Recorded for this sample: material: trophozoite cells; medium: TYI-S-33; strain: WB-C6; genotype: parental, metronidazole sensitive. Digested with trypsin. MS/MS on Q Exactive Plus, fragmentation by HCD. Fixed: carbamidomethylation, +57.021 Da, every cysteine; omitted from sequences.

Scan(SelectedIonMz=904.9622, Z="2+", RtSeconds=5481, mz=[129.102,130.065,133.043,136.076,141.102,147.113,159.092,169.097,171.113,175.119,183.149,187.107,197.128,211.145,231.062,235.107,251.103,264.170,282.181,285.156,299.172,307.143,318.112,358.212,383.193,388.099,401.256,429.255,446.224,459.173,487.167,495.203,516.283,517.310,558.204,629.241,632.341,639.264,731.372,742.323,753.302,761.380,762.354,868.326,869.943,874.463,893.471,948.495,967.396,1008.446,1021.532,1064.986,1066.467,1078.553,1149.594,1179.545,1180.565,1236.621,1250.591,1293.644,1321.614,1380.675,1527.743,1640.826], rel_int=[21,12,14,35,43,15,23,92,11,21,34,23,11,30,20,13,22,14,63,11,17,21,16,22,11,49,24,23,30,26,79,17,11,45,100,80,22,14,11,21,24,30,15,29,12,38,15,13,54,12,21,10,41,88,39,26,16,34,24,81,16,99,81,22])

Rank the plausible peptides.
APIFSGSAGFLEDSALAR [firm]

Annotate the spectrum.
1380.675 is y14+, 169.097 is b2+, 1078.553 is y10+, 1293.644 is y13+, 1527.743 is y15+, 282.181 is b3+, 517.310 is y5+, 141.102 is a2+, 1149.594 is y11+, 874.463 is y8+, 1236.621 is y12+, 183.149 is internal-PI-CO, 761.380 is y7+, 211.145 is internal-PI, 401.256 is a4+, 429.255 is b4+, 358.212 is internal-PIF, 632.341 is y6+, 1640.826 is y16+, 1021.532 is y9+, 175.119 is y1+, 264.170 is b3-H2O+, 235.107 is internal-FS, 731.372 is b8+, 516.283 is b5+

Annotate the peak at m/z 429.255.
The peak at m/z 429.255 is b4+: the first 4 residues (APIF), charge 1+.

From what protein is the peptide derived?
Uncharacterized protein (GL50803_0015918, A8BST0, Giardia intestinalis), residues 130 to 147.

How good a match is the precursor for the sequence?
Calc. m/z 904.9625, error -0.3 ppm.

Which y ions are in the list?
y1, y5, y6, y7, y8, y9, y10, y11, y12, y13, y14, y15 and y16.